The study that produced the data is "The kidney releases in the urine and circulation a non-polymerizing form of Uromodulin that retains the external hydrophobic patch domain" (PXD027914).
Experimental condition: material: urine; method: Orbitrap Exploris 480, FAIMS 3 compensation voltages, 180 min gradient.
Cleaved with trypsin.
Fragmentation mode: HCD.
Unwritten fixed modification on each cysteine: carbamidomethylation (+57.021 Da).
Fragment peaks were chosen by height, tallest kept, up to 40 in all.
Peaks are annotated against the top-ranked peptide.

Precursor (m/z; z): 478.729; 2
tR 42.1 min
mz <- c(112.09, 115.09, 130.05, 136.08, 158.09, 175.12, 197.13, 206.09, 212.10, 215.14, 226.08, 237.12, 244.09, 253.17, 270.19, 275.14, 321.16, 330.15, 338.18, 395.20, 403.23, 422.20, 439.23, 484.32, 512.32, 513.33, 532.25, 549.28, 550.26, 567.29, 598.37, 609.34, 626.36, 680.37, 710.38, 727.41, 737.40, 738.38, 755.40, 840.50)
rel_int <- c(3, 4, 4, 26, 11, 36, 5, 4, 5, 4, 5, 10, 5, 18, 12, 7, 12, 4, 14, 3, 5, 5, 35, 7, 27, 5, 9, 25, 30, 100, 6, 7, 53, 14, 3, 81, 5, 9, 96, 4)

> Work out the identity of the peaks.
imm R-NH3 (112.09); imm Y (136.08); y1-NH3 (158.09); y1 (175.12); y4-H2O²⁺ (275.14); y2-NH3 (321.16); y2 (338.18); y3-NH3 (422.20); y3 (439.23); y4-H2O (549.28); y4-NH3 (550.26); y4 (567.29); y5 (680.37)

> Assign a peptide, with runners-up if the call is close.
* M[+15.9949]ELQTYR (confident)

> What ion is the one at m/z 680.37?
The peak at m/z 680.37 is y5: the last 5 residues (LQTYR), charge 1+.

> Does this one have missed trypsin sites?
The peptide contains none.

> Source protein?
Pyruvate dehydrogenase E1 component subunit alpha, somatic form, mitochondrial (PDHA1, P08559), residues 282 to 288 (not unique: other genes encoding it, 1).

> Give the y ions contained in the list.
y1, y2, y3, y4 and y5.